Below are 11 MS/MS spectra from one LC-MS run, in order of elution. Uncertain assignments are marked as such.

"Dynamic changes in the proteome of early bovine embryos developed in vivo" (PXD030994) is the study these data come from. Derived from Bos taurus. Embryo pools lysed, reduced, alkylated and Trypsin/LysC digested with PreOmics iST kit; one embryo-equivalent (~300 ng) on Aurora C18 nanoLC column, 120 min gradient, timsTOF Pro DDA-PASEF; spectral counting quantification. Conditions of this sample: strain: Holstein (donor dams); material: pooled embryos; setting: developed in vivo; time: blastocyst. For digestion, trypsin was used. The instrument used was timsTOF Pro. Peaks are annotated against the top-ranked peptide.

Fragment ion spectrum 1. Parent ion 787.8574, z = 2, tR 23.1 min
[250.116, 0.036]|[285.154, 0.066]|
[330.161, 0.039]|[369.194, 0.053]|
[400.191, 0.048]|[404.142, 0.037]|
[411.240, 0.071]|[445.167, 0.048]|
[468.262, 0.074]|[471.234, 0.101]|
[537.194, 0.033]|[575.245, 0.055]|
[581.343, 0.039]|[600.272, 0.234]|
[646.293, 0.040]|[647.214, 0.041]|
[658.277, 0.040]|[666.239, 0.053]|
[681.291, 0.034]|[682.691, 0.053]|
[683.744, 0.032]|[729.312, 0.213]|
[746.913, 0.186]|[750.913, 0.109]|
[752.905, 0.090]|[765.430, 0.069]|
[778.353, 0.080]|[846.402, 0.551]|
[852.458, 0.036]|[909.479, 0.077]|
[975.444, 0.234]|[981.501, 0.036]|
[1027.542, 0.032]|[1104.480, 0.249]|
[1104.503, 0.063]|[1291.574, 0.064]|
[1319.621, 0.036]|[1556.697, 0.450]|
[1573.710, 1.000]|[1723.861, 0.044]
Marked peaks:
- y9, 846.402
- y10, 975.444
- y11, 1104.503
- y13^2, 681.291
- b4, 285.154
- b5, 471.234
- b6, 600.272
- b7, 729.312
- int WEE, 445.167
Proposed peptide: AAAAWEEPSSGNGTAR
How sure: highly likely, 90%

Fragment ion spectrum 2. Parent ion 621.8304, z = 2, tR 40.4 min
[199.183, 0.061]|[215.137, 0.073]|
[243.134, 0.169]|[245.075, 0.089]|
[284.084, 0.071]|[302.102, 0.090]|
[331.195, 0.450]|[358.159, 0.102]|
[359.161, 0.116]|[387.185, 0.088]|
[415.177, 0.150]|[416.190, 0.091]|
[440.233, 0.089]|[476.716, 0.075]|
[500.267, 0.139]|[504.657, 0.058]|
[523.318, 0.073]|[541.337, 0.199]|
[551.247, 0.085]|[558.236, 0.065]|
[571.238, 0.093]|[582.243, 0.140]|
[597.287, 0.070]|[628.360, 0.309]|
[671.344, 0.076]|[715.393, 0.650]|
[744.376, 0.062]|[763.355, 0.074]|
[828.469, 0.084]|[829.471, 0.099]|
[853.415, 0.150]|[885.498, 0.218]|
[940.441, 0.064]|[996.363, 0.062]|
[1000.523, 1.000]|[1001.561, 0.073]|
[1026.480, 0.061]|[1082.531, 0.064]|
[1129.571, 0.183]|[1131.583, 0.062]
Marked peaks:
- y3, 331.195
- y5, 541.337
- y6, 628.360
- y7, 715.393
- y8, 828.469
- y9, 885.498
- y10, 1000.523
- y11, 1129.571
- b2, 243.134
- b3, 358.159
- b4, 415.177
- y5-H2O, 523.318
- b6-H2O, 597.287
- a2, 215.137
- a4, 387.185
- int ED, 245.075
Proposed peptide: IEDGISSPLPSK
How sure: almost certain, 99%

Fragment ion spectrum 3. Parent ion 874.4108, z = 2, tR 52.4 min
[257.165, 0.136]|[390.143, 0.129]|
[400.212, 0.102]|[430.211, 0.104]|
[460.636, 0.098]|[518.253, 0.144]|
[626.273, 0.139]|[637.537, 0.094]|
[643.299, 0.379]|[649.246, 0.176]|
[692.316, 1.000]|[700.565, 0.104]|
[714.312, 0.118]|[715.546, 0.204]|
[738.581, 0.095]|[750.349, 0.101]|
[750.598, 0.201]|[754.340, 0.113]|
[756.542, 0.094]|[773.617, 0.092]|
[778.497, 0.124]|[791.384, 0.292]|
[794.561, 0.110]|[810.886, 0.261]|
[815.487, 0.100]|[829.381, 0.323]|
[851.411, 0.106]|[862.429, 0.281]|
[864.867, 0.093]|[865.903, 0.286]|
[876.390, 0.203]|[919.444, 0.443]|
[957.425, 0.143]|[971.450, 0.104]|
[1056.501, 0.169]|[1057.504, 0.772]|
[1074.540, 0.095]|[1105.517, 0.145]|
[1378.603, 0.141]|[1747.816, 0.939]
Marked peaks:
- y4, 518.253
- y6, 692.316
- y7, 791.384
- y8, 919.444
- y9, 1105.517
- y12, 1378.603
- b7, 643.299
- b8, 829.381
- b9, 957.425
- b10, 1056.501
- b7-NH3, 626.273
- parent-NH3^2, 865.903
- parent, 1747.816
Proposed peptide: GALQDSAWQVSSEDVR
How sure: highly likely, 90%

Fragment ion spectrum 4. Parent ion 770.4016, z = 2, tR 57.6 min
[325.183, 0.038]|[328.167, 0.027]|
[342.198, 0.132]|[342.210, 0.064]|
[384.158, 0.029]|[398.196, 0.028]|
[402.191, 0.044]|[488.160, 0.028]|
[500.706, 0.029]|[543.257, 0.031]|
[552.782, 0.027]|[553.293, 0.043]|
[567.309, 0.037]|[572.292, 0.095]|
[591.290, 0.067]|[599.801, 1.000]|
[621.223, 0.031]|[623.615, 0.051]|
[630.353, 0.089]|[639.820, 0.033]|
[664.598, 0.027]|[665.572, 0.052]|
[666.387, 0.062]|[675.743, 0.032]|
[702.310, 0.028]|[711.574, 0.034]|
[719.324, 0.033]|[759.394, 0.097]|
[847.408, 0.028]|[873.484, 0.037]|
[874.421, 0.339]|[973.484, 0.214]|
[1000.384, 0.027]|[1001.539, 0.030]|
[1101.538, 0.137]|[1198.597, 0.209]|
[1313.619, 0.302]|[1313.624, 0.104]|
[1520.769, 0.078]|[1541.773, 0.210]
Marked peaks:
- y5, 630.353
- y6, 759.394
- y7, 874.421
- y8, 973.484
- y9, 1101.538
- y10, 1198.597
- y10^2, 599.801
- y11, 1313.624
- b3, 342.198
- b5, 567.309
- y10-NH3^2, 591.290
- int PQV, 325.183
- int DENE, 488.160
Proposed peptide: LIDPQVDENEVLR
How sure: almost certain, 99%

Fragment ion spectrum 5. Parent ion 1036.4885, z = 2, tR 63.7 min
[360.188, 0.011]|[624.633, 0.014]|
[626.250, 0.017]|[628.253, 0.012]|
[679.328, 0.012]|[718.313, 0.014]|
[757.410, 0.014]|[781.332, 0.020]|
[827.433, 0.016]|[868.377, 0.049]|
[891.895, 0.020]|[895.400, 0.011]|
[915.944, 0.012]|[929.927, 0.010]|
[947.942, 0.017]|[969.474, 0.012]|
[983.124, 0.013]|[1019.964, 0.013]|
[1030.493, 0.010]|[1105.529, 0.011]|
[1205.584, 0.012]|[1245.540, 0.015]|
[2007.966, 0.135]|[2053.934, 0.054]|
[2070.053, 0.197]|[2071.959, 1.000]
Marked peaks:
- y7, 868.377
- y10, 1245.540
- b8, 827.433
- b10, 1105.529
- y12-H2O^2, 718.313
Proposed peptide: LLGFSTHADYVLEM[Oxidation]NM[Oxidation]AK
How sure: about even, 60%

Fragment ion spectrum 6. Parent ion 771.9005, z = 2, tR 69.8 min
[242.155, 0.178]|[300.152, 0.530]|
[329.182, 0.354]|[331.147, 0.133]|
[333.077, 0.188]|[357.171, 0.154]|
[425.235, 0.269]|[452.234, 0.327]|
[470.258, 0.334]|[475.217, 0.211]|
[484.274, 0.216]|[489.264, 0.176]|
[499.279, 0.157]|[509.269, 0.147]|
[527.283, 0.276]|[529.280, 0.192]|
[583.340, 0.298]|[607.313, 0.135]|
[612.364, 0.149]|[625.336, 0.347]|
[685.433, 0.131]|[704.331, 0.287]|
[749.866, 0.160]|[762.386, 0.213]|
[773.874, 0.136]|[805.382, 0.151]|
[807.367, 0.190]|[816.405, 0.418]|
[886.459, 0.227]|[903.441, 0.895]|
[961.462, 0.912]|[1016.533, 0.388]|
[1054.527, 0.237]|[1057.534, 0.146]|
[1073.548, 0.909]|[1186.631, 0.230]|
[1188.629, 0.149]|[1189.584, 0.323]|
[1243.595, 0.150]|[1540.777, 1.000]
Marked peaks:
- y4, 475.217
- y7, 816.405
- y8, 903.441
- y8^2, 452.234
- y9, 1016.533
- y10, 1073.548
- y11, 1186.631
- b4, 357.171
- b5, 470.258
- b6, 527.283
- b6-H2O, 509.269
- a6, 499.279
Proposed peptide: LDGALGLSLEVGENR
How sure: highly likely, 90%

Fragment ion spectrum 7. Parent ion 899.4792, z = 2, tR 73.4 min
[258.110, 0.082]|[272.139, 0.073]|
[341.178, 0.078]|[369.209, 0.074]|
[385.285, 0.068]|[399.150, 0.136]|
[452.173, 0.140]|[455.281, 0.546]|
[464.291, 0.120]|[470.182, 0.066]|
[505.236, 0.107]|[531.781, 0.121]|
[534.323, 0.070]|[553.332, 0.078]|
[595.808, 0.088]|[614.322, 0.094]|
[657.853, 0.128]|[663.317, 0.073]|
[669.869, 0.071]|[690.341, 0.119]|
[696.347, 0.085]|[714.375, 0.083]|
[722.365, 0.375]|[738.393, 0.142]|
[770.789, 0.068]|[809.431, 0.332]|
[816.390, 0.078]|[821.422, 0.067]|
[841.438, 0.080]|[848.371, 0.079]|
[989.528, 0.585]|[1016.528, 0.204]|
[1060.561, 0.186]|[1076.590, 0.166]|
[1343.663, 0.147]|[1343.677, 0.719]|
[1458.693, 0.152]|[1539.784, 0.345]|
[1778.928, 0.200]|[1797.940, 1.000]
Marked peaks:
- y6, 722.365
- y7, 821.422
- y9, 989.528
- y10, 1060.561
- y13, 1343.677
- y14, 1458.693
- b4, 455.281
- b7, 738.393
- b8, 809.431
- b11, 1076.590
- b5-H2O, 534.323
- parent, 1797.940
- int DPGE, 399.150
Proposed peptide: LLLDPGEAPAVPVYSEK
How sure: highly likely, 90%

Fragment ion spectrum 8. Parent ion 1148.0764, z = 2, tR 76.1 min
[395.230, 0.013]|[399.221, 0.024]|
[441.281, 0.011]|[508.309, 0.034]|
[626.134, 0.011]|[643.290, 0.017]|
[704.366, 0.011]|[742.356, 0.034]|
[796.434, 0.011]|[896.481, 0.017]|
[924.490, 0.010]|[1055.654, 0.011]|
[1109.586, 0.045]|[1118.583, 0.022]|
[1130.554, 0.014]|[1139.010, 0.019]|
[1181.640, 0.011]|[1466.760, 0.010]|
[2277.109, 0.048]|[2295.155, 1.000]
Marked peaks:
- y3, 395.230
- y4, 508.309
- y8, 896.481
- y11, 1109.586
- y15, 1466.760
- b4, 399.221
- b7, 742.356
Proposed peptide: AVVEVDESGTQAAAATGMVITFK
How sure: highly likely, 90%

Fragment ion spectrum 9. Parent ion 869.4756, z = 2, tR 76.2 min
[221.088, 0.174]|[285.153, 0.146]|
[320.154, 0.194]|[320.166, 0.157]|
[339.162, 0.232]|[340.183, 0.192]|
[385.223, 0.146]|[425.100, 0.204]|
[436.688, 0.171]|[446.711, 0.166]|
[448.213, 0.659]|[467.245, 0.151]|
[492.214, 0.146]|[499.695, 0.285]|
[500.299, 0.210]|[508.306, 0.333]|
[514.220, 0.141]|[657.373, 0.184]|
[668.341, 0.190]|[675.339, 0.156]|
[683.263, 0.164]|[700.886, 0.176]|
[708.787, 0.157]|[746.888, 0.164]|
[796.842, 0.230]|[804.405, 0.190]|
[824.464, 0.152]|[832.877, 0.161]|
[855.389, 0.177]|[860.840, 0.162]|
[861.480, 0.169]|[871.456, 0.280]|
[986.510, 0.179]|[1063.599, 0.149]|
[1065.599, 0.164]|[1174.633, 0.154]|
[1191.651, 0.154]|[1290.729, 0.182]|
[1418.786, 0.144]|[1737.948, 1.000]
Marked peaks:
- y4, 508.306
- y9, 1063.599
- y10, 1191.651
- y11, 1290.729
- y12, 1418.786
- b2, 221.088
- b3, 320.154
- b4, 448.213
- b6, 675.339
- y10-NH3, 1174.633
- y12-H2O^2, 700.886
- int GVQ, 285.153
Proposed peptide: YGVQVQQVTNIFITK
How sure: highly likely, 90%

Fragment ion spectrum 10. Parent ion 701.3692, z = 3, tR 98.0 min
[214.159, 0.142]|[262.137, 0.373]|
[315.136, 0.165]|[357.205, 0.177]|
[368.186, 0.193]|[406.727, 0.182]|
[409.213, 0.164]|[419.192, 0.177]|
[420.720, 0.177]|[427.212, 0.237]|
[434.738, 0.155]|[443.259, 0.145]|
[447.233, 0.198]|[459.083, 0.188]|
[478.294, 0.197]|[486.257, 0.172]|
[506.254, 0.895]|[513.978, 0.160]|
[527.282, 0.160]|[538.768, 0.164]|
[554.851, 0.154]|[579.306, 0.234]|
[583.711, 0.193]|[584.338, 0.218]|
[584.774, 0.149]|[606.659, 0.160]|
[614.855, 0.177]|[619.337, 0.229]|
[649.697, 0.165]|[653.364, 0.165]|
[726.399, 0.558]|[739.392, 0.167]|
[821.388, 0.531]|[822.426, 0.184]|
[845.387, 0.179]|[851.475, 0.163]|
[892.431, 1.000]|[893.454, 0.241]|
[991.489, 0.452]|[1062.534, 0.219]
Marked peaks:
- y2, 262.137
- y4, 506.254
- y5, 619.337
- y7, 821.388
- y8, 892.431
- y9, 991.489
- y10, 1062.534
- b7, 726.399
- int LSPE, 427.212
Proposed peptide: SLSPELVAAATAVADSLPFDK
How sure: highly likely, 90%

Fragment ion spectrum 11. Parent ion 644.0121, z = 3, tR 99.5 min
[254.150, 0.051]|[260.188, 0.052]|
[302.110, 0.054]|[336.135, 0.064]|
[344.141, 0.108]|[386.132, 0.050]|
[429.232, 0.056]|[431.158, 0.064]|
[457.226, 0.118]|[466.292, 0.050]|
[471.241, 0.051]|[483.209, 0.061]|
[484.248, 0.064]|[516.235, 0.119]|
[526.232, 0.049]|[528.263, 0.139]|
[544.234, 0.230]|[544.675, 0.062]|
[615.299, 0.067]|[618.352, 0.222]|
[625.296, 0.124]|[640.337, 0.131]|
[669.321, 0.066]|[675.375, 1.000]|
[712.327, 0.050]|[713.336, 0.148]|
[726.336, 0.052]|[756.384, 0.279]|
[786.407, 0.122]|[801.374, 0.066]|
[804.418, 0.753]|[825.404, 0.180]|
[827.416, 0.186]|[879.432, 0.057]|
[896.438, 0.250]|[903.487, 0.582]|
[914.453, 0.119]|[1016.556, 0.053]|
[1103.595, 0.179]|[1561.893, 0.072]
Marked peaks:
- y5, 618.352
- y6, 675.375
- y7, 804.418
- y8, 903.487
- y9, 1016.556
- y10, 1103.595
- b4, 544.234
- b6, 756.384
- b7, 827.416
- b8, 914.453
- y7-H2O, 786.407
- b5-H2O, 625.296
- b8-H2O, 896.438
- a4, 516.235
- int WD, 302.110
- int DEV, 344.141
- int SLVE, 429.232
- int DEVL, 457.226
Proposed peptide: LWDEVLASLVEGPNFLK
How sure: almost certain, 99%